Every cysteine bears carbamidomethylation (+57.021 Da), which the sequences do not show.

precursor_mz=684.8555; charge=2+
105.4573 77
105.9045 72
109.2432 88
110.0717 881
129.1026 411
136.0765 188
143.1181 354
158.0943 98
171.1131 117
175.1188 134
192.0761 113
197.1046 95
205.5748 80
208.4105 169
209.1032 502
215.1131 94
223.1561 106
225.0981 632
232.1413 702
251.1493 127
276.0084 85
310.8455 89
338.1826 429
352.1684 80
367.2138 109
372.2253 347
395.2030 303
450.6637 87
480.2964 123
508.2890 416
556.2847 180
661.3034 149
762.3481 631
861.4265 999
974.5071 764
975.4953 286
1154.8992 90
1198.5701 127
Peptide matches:
#1 AVSHLVTWQDGR	0.99
PTMs: none | Elemental formula: C60H93N19O18 | Theoretical neutral mass: 1367.6946 Da | Precursor error: +1.4 ppm | Cleavages seen: 8 of 11 | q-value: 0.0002 | Taxon: Homo sapiens | Precursor neutral mass: 1367.696 Da | Residues whose order the peaks leave open: A1-V2, W8-D10
Fragment assignments: Imm-H (110.0717) | a(2)+ (143.1181) | y(1)-NH3+ (158.0943) | b(2)+ (171.1131) | y(1)+ (175.1188) | int. SH-CO (197.1046) | y(2)-NH3+ (215.1131) | int. HL-CO (223.1561) | int. SH (225.0981) | y(2)+ (232.1413) | int. HL (251.1493) | int. SHL (338.1826) | b(4)+ (395.2030) | a(5)+ (480.2964) | b(5)+ (508.2890) | y(9)++ (556.2847) | y(5)+ (661.3034) | y(6)+ (762.3481) | y(7)+ (861.4265) | y(8)+ (974.5071)

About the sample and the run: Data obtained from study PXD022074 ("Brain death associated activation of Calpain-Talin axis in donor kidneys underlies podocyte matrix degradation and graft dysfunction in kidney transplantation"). Organism: Homo sapiens. Conditions of this sample: run type: fraction series; material: kidney cortex biopsy, pooled; fraction: gel slice 14. Peptides were produced with trypsin as the protease. Instrument used: Q Exactive HF.